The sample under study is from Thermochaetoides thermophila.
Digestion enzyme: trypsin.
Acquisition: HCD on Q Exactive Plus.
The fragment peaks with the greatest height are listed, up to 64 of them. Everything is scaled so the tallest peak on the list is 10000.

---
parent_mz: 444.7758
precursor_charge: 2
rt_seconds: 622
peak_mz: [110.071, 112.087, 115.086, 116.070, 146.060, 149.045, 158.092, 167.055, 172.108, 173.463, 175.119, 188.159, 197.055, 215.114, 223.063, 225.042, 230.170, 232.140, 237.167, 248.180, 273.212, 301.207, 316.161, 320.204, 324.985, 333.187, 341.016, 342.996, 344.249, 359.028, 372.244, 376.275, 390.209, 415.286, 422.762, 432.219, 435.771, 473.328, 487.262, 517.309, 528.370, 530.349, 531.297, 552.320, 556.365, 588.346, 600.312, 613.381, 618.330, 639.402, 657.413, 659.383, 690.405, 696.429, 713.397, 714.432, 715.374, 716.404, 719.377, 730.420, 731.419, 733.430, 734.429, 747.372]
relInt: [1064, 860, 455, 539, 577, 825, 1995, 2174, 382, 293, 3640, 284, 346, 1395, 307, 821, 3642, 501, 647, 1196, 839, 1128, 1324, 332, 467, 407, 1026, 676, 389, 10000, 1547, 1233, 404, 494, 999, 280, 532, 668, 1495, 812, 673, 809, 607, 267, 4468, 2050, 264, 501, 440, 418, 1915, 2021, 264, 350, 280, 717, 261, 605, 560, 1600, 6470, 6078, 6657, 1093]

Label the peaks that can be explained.
112.087: immonium R-NH3, 158.092: y1-NH3+, 175.119: y1+, 215.114: y2-NH3+, 230.170: whole tag, 232.140: y2+, 273.212: a1+, 301.207: b1+, 316.161: y3-NH3+, 333.187: y3+, 344.249: a2+, 372.244: b2+, 415.286: a3+, 435.771: prec-H2O++, 517.309: y5+, 528.370: a4+, 556.365: b4+, 588.346: y6+, 639.402: b5-H2O+, 657.413: b5+, 696.429: b6-H2O+, 714.432: b6+

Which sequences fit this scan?
(tmt)-AAALTGR
Estimated probability: 0.95

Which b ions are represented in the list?
b1, b2, b4, b5 and b6.

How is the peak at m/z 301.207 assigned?
m/z 301.207 is due to b1+, that is, the first residue (A), charge 1+.

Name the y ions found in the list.
y1, y2, y3, y5 and y6.